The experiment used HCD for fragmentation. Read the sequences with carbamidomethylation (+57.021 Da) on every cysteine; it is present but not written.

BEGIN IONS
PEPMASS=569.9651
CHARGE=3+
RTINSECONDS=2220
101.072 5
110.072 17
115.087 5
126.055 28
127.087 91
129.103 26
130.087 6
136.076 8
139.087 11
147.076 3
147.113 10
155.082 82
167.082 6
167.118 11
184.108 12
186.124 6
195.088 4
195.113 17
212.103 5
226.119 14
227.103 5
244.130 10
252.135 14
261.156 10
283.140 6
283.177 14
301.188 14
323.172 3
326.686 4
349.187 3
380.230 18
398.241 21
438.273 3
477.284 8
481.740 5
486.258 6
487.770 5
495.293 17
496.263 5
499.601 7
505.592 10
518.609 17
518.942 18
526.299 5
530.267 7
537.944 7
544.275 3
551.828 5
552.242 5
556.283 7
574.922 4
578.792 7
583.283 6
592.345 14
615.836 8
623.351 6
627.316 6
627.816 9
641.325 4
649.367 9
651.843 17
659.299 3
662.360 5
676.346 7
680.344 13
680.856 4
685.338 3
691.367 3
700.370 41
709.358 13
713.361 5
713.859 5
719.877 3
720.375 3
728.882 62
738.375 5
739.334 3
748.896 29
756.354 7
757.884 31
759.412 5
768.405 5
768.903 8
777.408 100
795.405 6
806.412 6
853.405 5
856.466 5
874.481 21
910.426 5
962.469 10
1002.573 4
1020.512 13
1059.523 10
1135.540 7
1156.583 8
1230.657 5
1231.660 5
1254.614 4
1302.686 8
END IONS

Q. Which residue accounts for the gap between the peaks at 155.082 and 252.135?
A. Here the gap is 97.053, a match for proline (P) with its residue mass of 97.053.

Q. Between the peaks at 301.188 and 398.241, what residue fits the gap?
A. The gap is 97.053, which matches proline (P), residue mass 97.053.

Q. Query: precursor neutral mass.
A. With 1.00728 as the proton mass, (m/z − 1.00728) × 3 = 1706.873 Da.

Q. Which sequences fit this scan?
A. GPPPQ[Deamidated]GGNKPQGPPPPGK, 0.95

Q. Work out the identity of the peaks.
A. imm Q = 101.072; a_2 = 127.087; y_1-H2O = 129.103; y_1-NH3 = 130.087; y_1 = 147.113; b_2 = 155.082; internal-PP-CO = 167.118; y_2-H2O = 186.124; internal-PP = 195.113; internal-PQ = 226.119; internal-PQ[Deamidated] = 227.103; b_3 = 252.135; internal-PQG = 283.140; y_3-H2O = 283.177; y_3 = 301.188; b_4 = 349.187; y_4-H2O = 380.230; y_4 = 398.241; y_15^3 = 486.258; y_5 = 495.293; y_16^3 = 518.609; y_16^3+i = 518.942; b_11^2 = 530.267; internal-PPQ[Deamidated]GGN = 552.242; internal-PQ[Deamidated]GGNK = 583.283; y_6 = 592.345; y_13^2 = 615.836; y_7 = 649.367; y_15-NH3^2 = 720.375; y_15^2 = 728.882; y_16^2 = 777.408; y_9 = 874.481; y_10 = 1002.573; b_11 = 1059.523; y_13 = 1230.657; y_13+i = 1231.660